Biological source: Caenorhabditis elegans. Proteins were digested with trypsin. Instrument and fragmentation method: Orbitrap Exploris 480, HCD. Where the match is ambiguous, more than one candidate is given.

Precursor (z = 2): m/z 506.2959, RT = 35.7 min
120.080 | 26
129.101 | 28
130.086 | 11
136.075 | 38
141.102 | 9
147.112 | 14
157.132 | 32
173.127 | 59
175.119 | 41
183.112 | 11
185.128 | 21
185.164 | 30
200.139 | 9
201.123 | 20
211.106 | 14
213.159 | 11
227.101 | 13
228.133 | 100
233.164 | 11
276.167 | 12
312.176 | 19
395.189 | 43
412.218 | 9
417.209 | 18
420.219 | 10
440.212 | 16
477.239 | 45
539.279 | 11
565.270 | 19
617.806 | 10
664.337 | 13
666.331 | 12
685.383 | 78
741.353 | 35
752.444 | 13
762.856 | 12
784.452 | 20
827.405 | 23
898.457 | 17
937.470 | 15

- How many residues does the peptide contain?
  Residue count: 9.

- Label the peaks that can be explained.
  129.101: y1-H2O
130.086: y1-NH3
147.112: y1
200.139: a2
211.106: b2-NH3
228.133: b2
440.212: internal-PDNL
539.279: b5
685.383: y6
784.452: y7

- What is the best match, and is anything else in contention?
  {"LNVPDNLVK": "almost certain, 99%"}

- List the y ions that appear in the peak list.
  y1, y6 and y7.

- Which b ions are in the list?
  b2 and b5.